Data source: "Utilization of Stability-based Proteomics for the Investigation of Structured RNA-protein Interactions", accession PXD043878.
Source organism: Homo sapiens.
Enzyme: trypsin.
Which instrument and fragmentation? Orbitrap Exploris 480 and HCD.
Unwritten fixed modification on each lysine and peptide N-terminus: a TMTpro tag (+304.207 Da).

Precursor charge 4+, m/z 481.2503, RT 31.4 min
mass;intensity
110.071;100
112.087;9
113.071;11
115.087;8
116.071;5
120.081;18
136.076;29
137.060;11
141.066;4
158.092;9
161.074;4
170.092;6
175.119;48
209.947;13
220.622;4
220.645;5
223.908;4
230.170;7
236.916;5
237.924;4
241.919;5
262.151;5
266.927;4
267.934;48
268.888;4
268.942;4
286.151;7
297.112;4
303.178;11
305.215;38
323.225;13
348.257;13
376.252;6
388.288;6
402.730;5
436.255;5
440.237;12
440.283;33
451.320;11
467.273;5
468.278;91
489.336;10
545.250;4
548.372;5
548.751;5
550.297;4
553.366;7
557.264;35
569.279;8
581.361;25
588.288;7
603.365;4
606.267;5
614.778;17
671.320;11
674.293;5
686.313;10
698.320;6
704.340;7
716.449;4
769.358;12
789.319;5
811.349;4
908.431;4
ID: YLLDGMRAEEHQR (confidence 0.99)
Elemental formula: C76[13C]7H133N23[15N]2O25S
Mass error: -4.1 ppm
Cleavages seen: 10 of 12
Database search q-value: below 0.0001
Protein's organism: Homo sapiens
Precursor neutral mass: 1920.972 Da
Order taken from the database: G5-R7
Interpreted peaks: 110.07 is immonium H; 112.09 is immonium R-NH3; 136.08 is immonium Y; 158.09 is y1-NH3; 175.12 is y1; 220.62 is y3++; 286.15 is y2-NH3; 303.18 is y2; 305.22 is whole tag; 440.24 is y3; 440.28 is a1; 468.28 is b1; 548.75 is y9-NH3++; 553.37 is a2; 557.26 is y9++; 569.28 is y4; 581.36 is b2; 606.27 is y10-NH3++; 614.78 is y10++; 671.32 is y11++; 698.32 is y5; 769.36 is y6; 908.43 is y7-NH3